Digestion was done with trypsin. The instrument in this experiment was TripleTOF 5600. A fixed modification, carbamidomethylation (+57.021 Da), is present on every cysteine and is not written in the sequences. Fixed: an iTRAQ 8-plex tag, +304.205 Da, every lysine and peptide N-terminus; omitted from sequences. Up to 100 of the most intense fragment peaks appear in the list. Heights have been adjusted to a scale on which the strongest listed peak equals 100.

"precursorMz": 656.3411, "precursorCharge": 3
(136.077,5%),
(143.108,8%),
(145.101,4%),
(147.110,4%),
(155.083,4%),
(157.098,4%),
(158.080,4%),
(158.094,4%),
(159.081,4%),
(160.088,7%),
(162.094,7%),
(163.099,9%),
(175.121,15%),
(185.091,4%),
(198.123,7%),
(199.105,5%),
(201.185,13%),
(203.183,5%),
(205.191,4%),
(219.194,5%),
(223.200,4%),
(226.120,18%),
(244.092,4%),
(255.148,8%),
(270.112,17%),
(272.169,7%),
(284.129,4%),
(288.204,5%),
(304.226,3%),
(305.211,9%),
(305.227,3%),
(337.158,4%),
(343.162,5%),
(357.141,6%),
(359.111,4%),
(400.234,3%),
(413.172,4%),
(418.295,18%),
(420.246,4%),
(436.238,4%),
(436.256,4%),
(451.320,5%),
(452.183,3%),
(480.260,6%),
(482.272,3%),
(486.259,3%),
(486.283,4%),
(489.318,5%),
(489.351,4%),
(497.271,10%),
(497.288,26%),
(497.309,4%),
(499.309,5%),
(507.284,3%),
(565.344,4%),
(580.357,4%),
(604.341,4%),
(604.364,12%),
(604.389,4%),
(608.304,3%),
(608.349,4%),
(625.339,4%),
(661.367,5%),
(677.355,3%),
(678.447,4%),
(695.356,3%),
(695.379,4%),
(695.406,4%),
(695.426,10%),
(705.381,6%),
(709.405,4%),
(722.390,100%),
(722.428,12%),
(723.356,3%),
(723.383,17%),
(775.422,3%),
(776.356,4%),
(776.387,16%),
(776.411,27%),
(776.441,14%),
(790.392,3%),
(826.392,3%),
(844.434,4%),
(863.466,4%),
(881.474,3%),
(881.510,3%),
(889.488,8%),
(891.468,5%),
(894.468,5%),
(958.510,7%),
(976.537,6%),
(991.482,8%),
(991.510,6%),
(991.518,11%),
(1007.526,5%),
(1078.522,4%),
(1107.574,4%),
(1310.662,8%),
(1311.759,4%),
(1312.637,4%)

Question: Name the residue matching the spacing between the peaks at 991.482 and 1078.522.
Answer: The observed gap, 87.040, agrees with the residue mass of serine (S), 87.032.

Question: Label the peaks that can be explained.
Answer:
| m/z | ion |
|---|---|
| 175.121 | y_1 |
| 272.169 | y_2 |
| 400.234 | y_3 |
| 497.288 | y_4 |
| 625.339 | y_5 |
| 722.390 | y_6 |
| 991.482 | y_9 |
| 1078.522 | y_10 |
| 418.295 | b_1 |
| 604.364 | b_3 |
| 776.411 | b_5 |
| 889.488 | b_6 |
| 976.537 | b_7 |
| 158.094 | y_1-NH3 |
| 255.148 | y_2-NH3 |
| 480.260 | y_4-NH3 |
| 608.304 | y_5-NH3 |
| 705.381 | y_6-NH3 |
| 958.510 | b_7-H2O |
| 244.092 | int(ADG) |
| 357.141 | int(SPGD) |
| 305.211 | whole tag |

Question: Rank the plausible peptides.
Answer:
  LADGDISPGDPQPQPR 0.99

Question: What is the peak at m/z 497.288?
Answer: mz=497.288; ion=y_4; description=the last 4 residues (PQPR), charge 1+

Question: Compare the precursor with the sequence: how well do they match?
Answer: Calculated m/z: 656.3427; error: -2.4 ppm.

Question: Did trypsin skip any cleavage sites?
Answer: It has none.

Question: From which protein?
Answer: FAM21/CAPZIP domain-containing protein (LOC101096765, A0ABI7WTT3), residues 1061 to 1076.